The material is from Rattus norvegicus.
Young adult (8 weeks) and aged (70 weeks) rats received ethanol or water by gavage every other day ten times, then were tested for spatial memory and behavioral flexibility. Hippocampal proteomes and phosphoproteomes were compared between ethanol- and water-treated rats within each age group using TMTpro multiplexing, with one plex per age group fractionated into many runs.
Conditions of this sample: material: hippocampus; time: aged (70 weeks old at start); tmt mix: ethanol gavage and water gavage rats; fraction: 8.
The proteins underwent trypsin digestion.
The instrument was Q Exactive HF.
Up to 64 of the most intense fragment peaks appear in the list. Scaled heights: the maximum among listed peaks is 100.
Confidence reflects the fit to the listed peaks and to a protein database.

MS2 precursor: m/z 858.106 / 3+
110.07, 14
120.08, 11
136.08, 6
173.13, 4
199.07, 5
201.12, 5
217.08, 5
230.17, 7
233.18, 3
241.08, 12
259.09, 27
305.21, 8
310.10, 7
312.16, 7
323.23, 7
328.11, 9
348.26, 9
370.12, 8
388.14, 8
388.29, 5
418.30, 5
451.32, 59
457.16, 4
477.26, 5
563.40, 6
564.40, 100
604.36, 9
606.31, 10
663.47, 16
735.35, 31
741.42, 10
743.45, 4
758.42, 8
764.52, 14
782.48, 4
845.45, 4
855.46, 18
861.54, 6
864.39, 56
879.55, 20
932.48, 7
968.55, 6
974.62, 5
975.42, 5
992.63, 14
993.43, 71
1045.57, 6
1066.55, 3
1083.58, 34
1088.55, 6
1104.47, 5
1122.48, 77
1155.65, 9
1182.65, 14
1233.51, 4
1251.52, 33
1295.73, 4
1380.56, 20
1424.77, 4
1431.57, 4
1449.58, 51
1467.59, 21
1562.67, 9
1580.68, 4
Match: [+304.2071]-GDEEEEEEESILDTVLK[+304.2071], 99%
Precursor neutral mass: 2571.296 Da | Stretches of unproven order: G1-D2
Interpreted peaks:
173.13  internal SI-CO
199.07  internal ES-H2O
201.12  internal SI
217.08  internal ES
241.08  internal EE-H2O
259.09  internal EE
305.21  tag ion
370.12  internal EEE-H2O
388.14  internal EEE
451.32  y1
477.26  b2
564.40  y2
606.31  b3
663.47  y3
735.35  b4
764.52  y4
861.54  y5-H2O
864.39  b5
879.55  y5
974.62  y6-H2O
975.42  b6-H2O
992.63  y6
993.43  b6
1104.47  b7-H2O
1122.48  b7
1233.51  b8-H2O
1251.52  b8
1380.56  b9
1449.58  b10-H2O
1467.59  b10
1562.67  b11-H2O
1580.68  b11